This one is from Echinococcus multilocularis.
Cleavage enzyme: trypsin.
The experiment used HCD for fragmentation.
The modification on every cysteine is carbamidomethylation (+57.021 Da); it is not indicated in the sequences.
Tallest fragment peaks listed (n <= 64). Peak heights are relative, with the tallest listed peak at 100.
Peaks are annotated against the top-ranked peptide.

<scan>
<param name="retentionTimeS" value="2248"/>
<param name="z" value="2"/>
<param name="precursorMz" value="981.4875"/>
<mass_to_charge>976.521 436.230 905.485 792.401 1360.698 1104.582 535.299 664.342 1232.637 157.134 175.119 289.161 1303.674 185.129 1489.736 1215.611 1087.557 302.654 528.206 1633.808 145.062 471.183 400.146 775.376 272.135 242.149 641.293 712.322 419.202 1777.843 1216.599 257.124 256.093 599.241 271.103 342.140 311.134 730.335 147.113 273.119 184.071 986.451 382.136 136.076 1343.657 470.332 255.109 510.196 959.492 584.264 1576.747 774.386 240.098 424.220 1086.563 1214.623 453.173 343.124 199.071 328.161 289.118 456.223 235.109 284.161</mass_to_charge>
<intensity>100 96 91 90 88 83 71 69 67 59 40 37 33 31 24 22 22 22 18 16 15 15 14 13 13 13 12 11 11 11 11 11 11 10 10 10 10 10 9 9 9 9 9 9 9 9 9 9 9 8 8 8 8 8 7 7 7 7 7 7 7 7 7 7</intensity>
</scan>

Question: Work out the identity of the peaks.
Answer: y(1) +R (175.119), y(2) +N (289.161), y(3) +F (436.230), y(4) +V (535.299), y(5) +E (664.342), y(6) +Q (792.401), y(7) +L (905.485), y(8) +A (976.521), y(9) +Q (1104.582), y(10) +Q (1232.637), y(11) +A (1303.674), y(12) +G (1360.698), y(13) +E (1489.736), y(15) +GS (1633.808), y(17) +GS (1777.843), b(2) +AI (185.129), b(3) +G (242.149), b(9) (730.335), b(11) +QQ (986.451), y(2)-17 (272.135), y(3)-17 (419.202), y(6)-18 (774.386), y(6)-17 (775.376), y(8)-17 (959.492), y(9)-18 (1086.563), y(9)-17 (1087.557), y(10)-18 (1214.623), y(10)-17 (1215.611), y(12)-17 (1343.657), b(7)-18 (584.264), b(8)-18 (641.293), b(9)-18 (712.322), a(2) (157.134), int(GS) (145.062), int(QQ) (257.124), int(AQQ) (328.161)

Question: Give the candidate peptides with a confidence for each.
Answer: AIGSGSEGAQQALQEVFNR
ID confidence: near certain, 99%